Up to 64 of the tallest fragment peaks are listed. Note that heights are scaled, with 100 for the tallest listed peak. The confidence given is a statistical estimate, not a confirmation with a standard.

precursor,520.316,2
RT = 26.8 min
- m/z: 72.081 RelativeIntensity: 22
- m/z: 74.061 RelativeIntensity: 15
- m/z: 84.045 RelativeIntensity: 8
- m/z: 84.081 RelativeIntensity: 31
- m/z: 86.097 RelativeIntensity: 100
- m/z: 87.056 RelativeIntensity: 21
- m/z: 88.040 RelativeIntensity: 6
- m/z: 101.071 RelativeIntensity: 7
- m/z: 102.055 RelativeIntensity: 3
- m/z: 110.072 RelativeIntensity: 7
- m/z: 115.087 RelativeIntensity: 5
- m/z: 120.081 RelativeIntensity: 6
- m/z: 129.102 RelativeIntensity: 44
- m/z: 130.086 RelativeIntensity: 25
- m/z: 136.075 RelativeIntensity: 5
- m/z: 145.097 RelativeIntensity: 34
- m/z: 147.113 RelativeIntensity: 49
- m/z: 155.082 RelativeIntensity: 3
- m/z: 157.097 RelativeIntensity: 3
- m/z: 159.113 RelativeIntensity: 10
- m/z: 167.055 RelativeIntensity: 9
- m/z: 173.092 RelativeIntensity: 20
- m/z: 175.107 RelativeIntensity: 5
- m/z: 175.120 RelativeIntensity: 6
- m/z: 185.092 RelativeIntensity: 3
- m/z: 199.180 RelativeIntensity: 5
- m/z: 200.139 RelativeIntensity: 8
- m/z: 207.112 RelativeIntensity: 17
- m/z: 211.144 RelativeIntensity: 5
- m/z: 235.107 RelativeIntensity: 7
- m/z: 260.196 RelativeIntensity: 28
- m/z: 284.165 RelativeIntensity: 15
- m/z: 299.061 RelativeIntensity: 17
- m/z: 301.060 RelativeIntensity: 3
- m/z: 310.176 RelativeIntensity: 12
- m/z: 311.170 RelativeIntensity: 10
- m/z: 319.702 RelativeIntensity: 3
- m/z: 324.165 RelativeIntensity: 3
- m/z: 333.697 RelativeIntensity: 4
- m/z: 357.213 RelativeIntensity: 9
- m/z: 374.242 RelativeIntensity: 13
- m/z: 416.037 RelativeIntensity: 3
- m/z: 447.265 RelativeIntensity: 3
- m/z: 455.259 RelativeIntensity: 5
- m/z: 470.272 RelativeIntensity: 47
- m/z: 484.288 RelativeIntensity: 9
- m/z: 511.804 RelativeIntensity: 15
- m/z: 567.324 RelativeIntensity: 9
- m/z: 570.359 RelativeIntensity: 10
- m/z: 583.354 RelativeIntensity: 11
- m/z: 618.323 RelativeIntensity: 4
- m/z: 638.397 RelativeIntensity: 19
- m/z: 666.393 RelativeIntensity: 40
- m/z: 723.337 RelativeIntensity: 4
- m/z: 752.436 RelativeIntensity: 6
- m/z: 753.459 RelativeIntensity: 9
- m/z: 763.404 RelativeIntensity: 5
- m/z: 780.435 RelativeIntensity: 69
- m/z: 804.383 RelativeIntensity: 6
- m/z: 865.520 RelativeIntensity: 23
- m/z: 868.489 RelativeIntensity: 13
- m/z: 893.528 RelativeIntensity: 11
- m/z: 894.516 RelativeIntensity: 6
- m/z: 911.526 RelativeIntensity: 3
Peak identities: 147.113 [y1 +K], 260.196 [y2 +L], 374.242 [y3 +N], 570.359 [y5 +PV], 470.272 [b4], 567.324 [b5 +P], 284.165 [b5^2+], 666.393 [b6 +V], 333.697 [b6^2+], 780.435 [b7 +N], 447.265 [b8^2+ +L], 129.102 [y1-H2O], 130.086 [y1-NH3], 357.213 [y3-NH3], 865.520 [y8-H2O], 763.404 [b7-NH3], 638.397 [a6], 752.436 [a7], 511.804 [p-NH3^2+], 311.170 [int. PVN], 72.081 [immonium V], 84.045 [immonium E-H2O], 84.081 [immonium K-NH3], 86.097 [immonium L/I], 87.056 [immonium N], 102.055 [immonium E]
Putative IDs:
* RALEPVNLK - 0.99
Mods: none | Elemental formula: C46H82N14O13 | Intensity explained: 67% | Backbone bonds with an ion: 5 of 8 | Protein: Ribosomal protein RPL3 (TGGT1_227360, A0A125YQV1) | Location: 348-356 | Species: Toxoplasma gondii | Measured neutral mass: 1038.617 Da

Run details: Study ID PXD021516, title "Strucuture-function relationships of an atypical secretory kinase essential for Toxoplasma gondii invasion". The sample originates from Toxoplasma gondii GT1. Digested with trypsin. Acquisition instrument: Q Exactive Plus.